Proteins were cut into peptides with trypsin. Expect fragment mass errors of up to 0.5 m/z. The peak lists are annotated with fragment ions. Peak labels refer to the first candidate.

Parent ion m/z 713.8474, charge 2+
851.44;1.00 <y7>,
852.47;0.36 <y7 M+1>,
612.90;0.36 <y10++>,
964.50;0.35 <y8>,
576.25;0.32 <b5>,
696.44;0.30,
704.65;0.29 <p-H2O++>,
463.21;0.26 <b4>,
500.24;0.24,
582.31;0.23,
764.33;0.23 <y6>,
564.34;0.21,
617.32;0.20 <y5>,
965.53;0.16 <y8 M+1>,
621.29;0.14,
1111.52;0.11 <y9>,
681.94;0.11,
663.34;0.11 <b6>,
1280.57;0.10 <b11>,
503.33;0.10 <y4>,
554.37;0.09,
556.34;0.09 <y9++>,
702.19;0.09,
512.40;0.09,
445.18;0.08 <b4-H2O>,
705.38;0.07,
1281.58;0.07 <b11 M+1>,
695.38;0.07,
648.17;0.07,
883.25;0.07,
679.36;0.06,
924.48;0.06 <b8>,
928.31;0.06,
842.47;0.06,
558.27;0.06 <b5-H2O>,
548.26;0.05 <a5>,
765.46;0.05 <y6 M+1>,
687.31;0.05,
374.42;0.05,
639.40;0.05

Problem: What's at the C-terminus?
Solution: K (lysine).

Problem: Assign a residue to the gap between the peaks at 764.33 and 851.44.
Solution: The residue mass of serine (S) is 87.03, which matches the gap of 87.11.

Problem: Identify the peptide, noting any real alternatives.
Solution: SDLM[Oxidation]ISFNENIK
Match probability: 0.99

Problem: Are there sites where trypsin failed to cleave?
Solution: Zero.

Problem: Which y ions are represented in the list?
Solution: y4, y5, y6, y7, y8, y9 and y10.

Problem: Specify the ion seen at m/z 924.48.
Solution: m/z 924.48 is due to b8, that is, the first 8 residues (SDLMISFN), charge 1+.